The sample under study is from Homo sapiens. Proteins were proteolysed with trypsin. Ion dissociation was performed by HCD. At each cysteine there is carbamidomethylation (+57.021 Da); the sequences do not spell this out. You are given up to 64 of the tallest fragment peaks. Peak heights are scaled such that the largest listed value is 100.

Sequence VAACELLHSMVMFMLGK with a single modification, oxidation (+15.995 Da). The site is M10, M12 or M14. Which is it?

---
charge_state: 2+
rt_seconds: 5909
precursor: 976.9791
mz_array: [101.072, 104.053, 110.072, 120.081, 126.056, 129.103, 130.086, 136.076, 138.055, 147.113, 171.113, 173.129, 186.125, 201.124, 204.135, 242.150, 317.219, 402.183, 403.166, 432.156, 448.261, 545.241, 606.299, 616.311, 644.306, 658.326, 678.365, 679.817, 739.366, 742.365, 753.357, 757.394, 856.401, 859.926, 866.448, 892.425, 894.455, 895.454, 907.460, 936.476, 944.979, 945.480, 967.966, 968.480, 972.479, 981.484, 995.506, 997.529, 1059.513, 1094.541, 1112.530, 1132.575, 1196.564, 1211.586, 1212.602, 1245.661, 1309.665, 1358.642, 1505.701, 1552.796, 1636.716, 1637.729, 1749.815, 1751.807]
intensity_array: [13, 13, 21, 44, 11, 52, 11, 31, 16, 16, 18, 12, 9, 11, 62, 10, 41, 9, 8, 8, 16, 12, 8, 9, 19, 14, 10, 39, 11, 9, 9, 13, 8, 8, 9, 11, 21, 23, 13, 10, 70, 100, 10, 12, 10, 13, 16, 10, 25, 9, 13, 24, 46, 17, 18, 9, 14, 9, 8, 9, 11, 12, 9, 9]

Answer: M12 (VAACELLHSMVM[Oxidation]FMLGK). A fit to y6 at 742.365, b10 at 1112.530 and b11 at 1211.586 is obtained with M12 and not with M10. Localization to M12 is in line with y4 at 448.261, b12++ at 679.817 and b13++ at 753.357; localization to M14 is not.

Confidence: 99%
What each peak is:
mz,ion
147.113,y1
204.135,y2
317.219,y3
448.261,y4
742.365,y6
972.479,y8
1059.513,y9
1196.564,y10
1309.665,y11
856.401,y14++
171.113,b2
242.150,b3
402.183,b4
644.306,b6
757.394,b7
894.455,b8
981.484,b9
1112.530,b10
1211.586,b11
606.299,b11++
1358.642,b12
679.817,b12++
1505.701,b13
753.357,b13++
1636.716,b14
1749.815,b15
129.103,y1-H2O
130.086,y1-NH3
186.125,y2-H2O
678.365,y6-CH4SO
995.506,y9-CH4SO
739.366,b7-H2O
616.311,a6
944.979,precursor-CH4SO++
967.966,precursor-H2O++
968.480,precursor-NH3++
403.166,int. CEL
432.156,int. AACE
104.053,imm(M)
110.072,imm(H)
120.081,imm(F)
895.454,b8 iso1
945.480,precursor-CH4SO++ iso1
1637.729,b14 iso1